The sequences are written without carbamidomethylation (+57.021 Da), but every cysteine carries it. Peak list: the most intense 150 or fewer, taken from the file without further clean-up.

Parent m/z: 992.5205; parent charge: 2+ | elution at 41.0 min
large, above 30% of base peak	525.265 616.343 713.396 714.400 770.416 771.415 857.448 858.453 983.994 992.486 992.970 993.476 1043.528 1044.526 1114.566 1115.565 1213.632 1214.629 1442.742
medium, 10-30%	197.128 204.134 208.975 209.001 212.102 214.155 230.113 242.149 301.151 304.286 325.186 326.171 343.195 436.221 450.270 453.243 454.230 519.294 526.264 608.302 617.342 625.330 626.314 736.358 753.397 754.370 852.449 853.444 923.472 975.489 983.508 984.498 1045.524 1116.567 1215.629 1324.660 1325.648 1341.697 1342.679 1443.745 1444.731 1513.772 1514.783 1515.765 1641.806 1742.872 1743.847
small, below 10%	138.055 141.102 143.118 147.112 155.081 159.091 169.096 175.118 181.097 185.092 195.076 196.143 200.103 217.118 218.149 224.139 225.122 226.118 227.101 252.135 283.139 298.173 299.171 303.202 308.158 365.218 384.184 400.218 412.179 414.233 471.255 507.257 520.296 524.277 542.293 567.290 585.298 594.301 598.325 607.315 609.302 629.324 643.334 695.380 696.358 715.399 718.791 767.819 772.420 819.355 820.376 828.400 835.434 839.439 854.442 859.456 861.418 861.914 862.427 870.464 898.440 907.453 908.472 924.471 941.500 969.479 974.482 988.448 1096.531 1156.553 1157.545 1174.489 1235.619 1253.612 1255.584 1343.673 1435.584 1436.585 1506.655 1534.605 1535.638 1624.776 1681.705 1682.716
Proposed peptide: QLTQATQVAWSGPPPGFAK - 99%
PTMs: none; Mass error: +2.5 ppm; Protein: Perforin-like protein PLP1 (TGGT1_204130, S7UUF6); Species: Toxoplasma gondii; Precursor neutral mass: 1983.026 Da; Order not fixed by the main ion series: Q1-L2, P15-G16
Assigned peaks:
| m/z | ion |
|---|---|
| 147.11 | y1+ |
| 155.08 | int. GP |
| 159.09 | W immonium |
| 200.10 | int. QA |
| 212.10 | int. TQ-H2O |
| 214.16 | a2+ |
| 218.15 | y2+ |
| 224.14 | b2-H2O+ |
| 225.12 | b2-NH3+ |
| 230.11 | int. TQ |
| 242.15 | b2+ |
| 252.14 | int. GPP |
| 283.14 | int. TQA-H2O |
| 299.17 | int. QVA |
| 301.15 | int. TQA |
| 325.19 | b3-H2O+ |
| 326.17 | b3-NH3+ |
| 343.20 | b3+ |
| 365.22 | y3+ |
| 400.22 | int. ATQV |
| 414.23 | int. LTQA |
| 453.24 | b4-H2O+ |
| 454.23 | b4-NH3+ |
| 471.26 | b4+ |
| 519.29 | y5+ |
| 520.30 | y5+ M+1 |
| 524.28 | b5-H2O+ |
| 525.27 | b5-NH3+ |
| 526.26 | b5-NH3+ M+1 |
| 542.29 | b5+ |
| 567.29 | int. PPPGFA |
| 607.32 | y12++ |
| 616.34 | y6+ |
| 617.34 | y6+ M+1 |
| 625.33 | b6-H2O+ |
| 626.31 | b6-NH3+ |
| 643.33 | b6+ |
| 713.40 | y7+ |
| 714.40 | y7+ M+1 |
| 715.40 | y7+ M+2 |
| 754.37 | b7-NH3+ |
| 770.42 | y8+ |
| 771.42 | y8+ M+1 |
| 772.42 | y8+ M+2 |
| 839.44 | y9-H2O+ |
| 852.45 | b8-H2O+ |
| 853.44 | b8-NH3+ |
| 854.44 | b8-NH3+ M+1 |
| 857.45 | y9+ |
| 858.45 | y9+ M+1 |
| 859.46 | y9+ M+2 |
| 870.46 | b8+ |
| 941.50 | b9+ |
| 983.51 | precursor-H2O++ |
| 983.99 | precursor-NH3++ |
| 984.50 | precursor-NH3++ M+1 |
| 1043.53 | y10+ |
| 1044.53 | y10+ M+1 |
| 1045.52 | y10+ M+2 |
| 1114.57 | y11+ |
| 1115.57 | y11+ M+1 |
| 1116.57 | y11+ M+2 |
| 1213.63 | y12+ |
| 1214.63 | y12+ M+1 |
| 1215.63 | y12+ M+2 |
| 1253.61 | b12-H2O+ |
| 1324.66 | y13-NH3+ |
| 1341.70 | y13+ |
| 1442.74 | y14+ |
| 1443.75 | y14+ M+1 |
| 1513.77 | y15+ |
| 1514.78 | y15+ M+1 |
| 1742.87 | y17+ |

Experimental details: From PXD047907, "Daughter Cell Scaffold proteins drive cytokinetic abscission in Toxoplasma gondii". The sample material stems from Toxoplasma gondii GT1. Enzyme: trypsin. Mass spectrometer used: Q Exactive.